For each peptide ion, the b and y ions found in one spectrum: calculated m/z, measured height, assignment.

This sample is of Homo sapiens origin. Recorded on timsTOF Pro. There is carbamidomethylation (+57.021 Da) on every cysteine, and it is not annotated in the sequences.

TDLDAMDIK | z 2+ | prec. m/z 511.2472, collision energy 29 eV
217.082 (0.367) (b2)
260.197 (0.673) (y2)
330.166 (0.212) (b3)
375.224 (0.090) (y3)
445.193 (0.363) (b4)
506.264 (0.188) (y4)
577.301 (0.531) (y5)
692.328 (0.351) (y6)
762.297 (0.241) (b7)
805.412 (1.000) (y7)
920.439 (0.249) (y8)

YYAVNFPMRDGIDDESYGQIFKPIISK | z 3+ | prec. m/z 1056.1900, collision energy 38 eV
234.145 (1.000) (y2)
398.171 (0.273) (b3)
557.366 (0.793) (y5)
565.850 (0.626) (y10^2)
611.282 (0.727) (b5)
685.461 (0.180) (y6)
758.351 (0.140) (b6)
832.529 (0.540) (y7)
955.499 (0.060) (y17^2)
1047.449 (0.267) (b18^2)
1073.672 (0.273) (y9)
1130.693 (0.313) (y10)
1335.665 (0.060) (y23^2)

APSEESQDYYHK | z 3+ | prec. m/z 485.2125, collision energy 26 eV
256.129 (0.534) (b3)
284.172 (0.265) (y2)
363.166 (0.725) (y5^2)
385.172 (0.180) (b4)
447.235 (1.000) (y3)
470.712 (0.307) (y7^2)
514.214 (0.243) (b5)
535.233 (0.513) (y8^2)
599.754 (0.349) (y9^2)
601.246 (0.291) (b6)
610.298 (0.265) (y4)
643.270 (0.407) (y10^2)
691.797 (0.508) (y11^2)
725.325 (0.116) (y5)
844.332 (0.101) (b8)
853.384 (0.397) (y6)
1069.458 (0.296) (y8)

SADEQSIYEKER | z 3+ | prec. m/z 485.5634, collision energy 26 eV
304.162 (0.283) (y2)
362.685 (0.603) (y5^2)
419.227 (0.645) (y6^2)
432.257 (0.488) (y3)
462.743 (0.645) (y7^2)
526.772 (0.530) (y8^2)
561.299 (0.789) (y4)
648.807 (0.488) (y10^2)
724.362 (1.000) (y5)
837.446 (0.241) (y6)
924.479 (0.626) (y7)
1052.537 (0.126) (y8)

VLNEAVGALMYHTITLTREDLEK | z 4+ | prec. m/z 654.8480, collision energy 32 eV
327.203 (0.974) (b3)
633.309 (0.767) (y5)
728.394 (0.983) (y12^2)
875.446 (1.000) (y14^2)
890.458 (0.767) (y7)
931.988 (0.836) (y15^2)
967.506 (0.776) (y16^2)
996.017 (0.604) (y17^2)
1003.542 (0.500) (y8)

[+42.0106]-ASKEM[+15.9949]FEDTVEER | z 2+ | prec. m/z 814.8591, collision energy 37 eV
304.162 (0.221) (y2)
329.182 (0.884) (b3)
433.204 (0.907) (y3)
458.225 (0.756) (b4)
532.273 (1.000) (y4)
605.260 (0.837) (b5)
633.320 (0.988) (y5)
748.347 (0.244) (y6)
877.390 (0.593) (y7)
881.371 (0.291) (b7)
1024.458 (0.582) (y8)
1097.446 (0.442) (b9)
1171.494 (0.314) (y9)
1196.514 (0.593) (b10)
1300.536 (0.628) (y10)

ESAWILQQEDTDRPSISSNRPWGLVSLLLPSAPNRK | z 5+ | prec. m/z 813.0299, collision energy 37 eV
288.119 (0.641) (b3)
385.219 (1.000) (y7^2)
474.198 (0.199) (b4)
514.310 (0.710) (y4)
585.347 (0.113) (y5)
672.379 (0.316) (y6)
769.432 (0.428) (y7)
882.516 (0.277) (y8)
995.600 (0.264) (y9)

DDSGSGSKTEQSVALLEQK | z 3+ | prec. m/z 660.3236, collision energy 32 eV
375.115 (0.515) (b4)
404.214 (0.456) (y3)
517.298 (0.750) (y4)
630.382 (0.397) (y5)
701.419 (0.471) (y6)
730.901 (0.507) (y13^2)
800.488 (0.427) (y7)
831.439 (1.000) (y16^2)
835.343 (0.243) (b9)
874.955 (0.691) (y17^2)
887.520 (0.257) (y8)
964.385 (0.427) (b10)
1015.578 (0.272) (y9)

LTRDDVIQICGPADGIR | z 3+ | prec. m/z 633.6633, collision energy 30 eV
288.203 (0.299) (y2)
314.674 (0.782) (y6^2)
345.224 (0.261) (y3)
350.685 (0.248) (b6^2)
407.227 (0.534) (b7^2)
460.251 (0.367) (y4)
471.256 (0.466) (b8^2)
479.742 (0.453) (y9^2)
486.267 (0.385) (b4)
531.289 (0.120) (y5)
601.294 (0.671) (b5)
628.341 (0.487) (y6)
685.363 (0.949) (y7)
700.362 (0.530) (b6)
707.361 (0.167) (y13^2)
764.875 (0.226) (y14^2)
813.446 (0.611) (b7)
845.393 (1.000) (y8)
941.505 (0.637) (b8)
958.477 (0.154) (y9)
1054.589 (0.222) (b9)
1086.536 (0.128) (y10)

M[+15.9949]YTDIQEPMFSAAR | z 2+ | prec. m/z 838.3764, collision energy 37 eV
311.106 (1.000) (b2)
317.193 (0.695) (y3)
404.225 (0.800) (y4)
527.181 (0.705) (b4)
551.294 (0.876) (y5)
640.265 (0.962) (b5)
682.334 (0.914) (y6)
779.387 (0.800) (y7)
897.366 (0.781) (b7)
908.429 (0.552) (y8)
1036.488 (0.686) (y9)
1149.572 (0.886) (y10)
1264.599 (0.600) (y11)
1272.527 (0.324) (b10)
1365.647 (0.095) (y12)

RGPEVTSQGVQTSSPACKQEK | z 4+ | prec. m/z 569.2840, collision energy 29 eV
404.214 (0.367) (y3)
428.220 (0.061) (b8^2)
430.718 (0.578) (y7^2)
440.225 (0.524) (b4)
539.294 (0.340) (b5)
640.341 (0.476) (b6)
681.838 (1.000) (y12^2)
692.340 (0.299) (y5)
710.348 (0.497) (y13^2)
855.432 (0.517) (b8)
947.461 (0.143) (y8)
1135.541 (0.361) (y10)

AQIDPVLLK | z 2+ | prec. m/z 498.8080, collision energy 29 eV
260.197 (0.540) (y2)
373.281 (0.613) (y3)
428.214 (0.584) (b4)
569.402 (1.000) (y5)
684.429 (0.621) (y6)
737.419 (0.540) (b7)
797.513 (0.767) (y7)

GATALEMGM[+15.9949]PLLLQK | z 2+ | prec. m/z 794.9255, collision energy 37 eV
275.171 (0.260) (y2)
301.151 (0.091) (b4)
388.255 (0.140) (y3)
414.235 (0.344) (b5)
501.340 (0.528) (y4)
543.277 (0.219) (b6)
674.318 (0.321) (b7)
711.476 (1.000) (y6)
731.339 (0.117) (b8)
858.512 (0.185) (y7)
878.375 (0.128) (b9)
915.533 (0.181) (y8)
975.427 (0.196) (b10)
1046.574 (0.279) (y9)
1088.511 (0.249) (b11)
1175.616 (0.185) (y10)
1201.596 (0.226) (b12)
1288.700 (0.189) (y11)
1460.785 (0.193) (y13)